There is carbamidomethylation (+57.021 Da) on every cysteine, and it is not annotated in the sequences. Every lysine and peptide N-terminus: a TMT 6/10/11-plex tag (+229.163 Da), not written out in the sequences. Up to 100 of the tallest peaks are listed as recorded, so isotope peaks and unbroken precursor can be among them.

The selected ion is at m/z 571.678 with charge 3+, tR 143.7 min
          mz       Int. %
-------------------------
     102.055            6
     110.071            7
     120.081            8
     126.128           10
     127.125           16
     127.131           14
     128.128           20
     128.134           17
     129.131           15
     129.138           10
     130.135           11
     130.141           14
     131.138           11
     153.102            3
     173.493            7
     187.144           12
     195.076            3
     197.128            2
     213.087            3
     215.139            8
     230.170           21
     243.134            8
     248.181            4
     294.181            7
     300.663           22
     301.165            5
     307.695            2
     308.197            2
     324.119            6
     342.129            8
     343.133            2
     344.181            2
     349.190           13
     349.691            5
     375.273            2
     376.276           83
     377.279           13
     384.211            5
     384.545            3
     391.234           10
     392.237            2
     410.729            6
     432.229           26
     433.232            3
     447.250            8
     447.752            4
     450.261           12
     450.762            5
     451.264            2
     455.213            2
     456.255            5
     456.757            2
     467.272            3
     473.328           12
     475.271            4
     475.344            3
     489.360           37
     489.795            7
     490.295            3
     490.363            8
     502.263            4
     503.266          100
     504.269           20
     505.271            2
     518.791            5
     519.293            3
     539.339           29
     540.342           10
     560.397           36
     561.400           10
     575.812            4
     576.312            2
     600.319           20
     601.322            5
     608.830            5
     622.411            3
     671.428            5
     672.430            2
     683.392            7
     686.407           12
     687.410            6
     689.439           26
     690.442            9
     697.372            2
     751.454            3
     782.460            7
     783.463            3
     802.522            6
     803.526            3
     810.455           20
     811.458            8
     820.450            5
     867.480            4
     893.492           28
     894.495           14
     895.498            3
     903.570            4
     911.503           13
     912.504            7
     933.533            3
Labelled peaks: 503.266: b3, 376.276: y1, 489.360: y2, 560.397: y3, 893.492: b7-18, 432.229: b2, 689.439: y4, 230.170: cleaved tag, 600.319: b4, 810.455: b6, 504.269: b3+i, 128.128: tag reporter, 128.134: tag reporter, 127.125: tag reporter, 129.131: tag reporter, 894.495: b7-18+i, 127.131: tag reporter, 130.141: tag reporter, 377.279: y1+i, 911.503: b7, 187.144: internal-LT-28, 131.138: tag reporter, 130.135: tag reporter, 126.128: tag reporter, 129.138: tag reporter, 561.400: y3+i, 690.442: y4+i, 811.458: b6+i, 215.139: internal-LT, 243.134: internal-LE, 490.363: y2+i, 782.460: a6, 912.504: b7+i, 802.522: y5, 102.055: imm E, 601.322: b4+i, 671.428: y4-18, 475.271: a3, 903.570: y6, 783.463: a6+i, 433.232: b2+i, 803.526: y5+i, 895.498: b7-18+2i, 697.372: b5, 197.128: internal-LT-18, 308.197: internal-PPL, 505.271: b3+2i, 344.181: internal-TLE, 672.430: y4-18+i
Rank 1: SDAPPLTLEAIK
How sure: high
Competing matches: n/a
Explained intensity: 70%
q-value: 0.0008
Residues the ladder does not order: S1-D2

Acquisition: The sample was prepared from Sus scrofa domesticus. Recorded for this sample: strain: Large White; material: myocardial tissue. Digested with trypsin. Instrument: Orbitrap Fusion; fragmentation: HCD.